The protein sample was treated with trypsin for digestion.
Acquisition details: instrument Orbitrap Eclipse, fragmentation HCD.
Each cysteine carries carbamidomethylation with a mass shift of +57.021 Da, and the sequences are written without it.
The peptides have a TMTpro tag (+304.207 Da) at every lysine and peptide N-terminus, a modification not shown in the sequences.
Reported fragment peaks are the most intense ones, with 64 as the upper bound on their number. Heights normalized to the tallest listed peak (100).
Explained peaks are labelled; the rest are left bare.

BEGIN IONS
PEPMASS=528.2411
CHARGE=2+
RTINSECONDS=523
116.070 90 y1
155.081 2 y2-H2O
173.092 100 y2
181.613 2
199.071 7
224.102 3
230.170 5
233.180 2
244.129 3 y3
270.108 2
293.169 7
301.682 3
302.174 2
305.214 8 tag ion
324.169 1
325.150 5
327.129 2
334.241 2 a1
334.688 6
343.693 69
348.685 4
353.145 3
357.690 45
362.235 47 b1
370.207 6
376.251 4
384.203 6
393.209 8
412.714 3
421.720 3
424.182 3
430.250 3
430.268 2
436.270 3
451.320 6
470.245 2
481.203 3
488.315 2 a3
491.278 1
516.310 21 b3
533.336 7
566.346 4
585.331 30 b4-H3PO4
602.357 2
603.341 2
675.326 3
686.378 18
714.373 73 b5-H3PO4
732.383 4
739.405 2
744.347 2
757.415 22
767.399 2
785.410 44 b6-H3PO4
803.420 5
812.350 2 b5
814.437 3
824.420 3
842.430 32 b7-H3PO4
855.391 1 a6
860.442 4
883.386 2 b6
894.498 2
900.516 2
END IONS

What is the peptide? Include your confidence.
1. GPGS(ph)EAGP (99%)

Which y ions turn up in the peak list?
y1, y2 and y3.

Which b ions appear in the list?
b1, b3, b5 and b6.

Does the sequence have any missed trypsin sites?
No site was missed.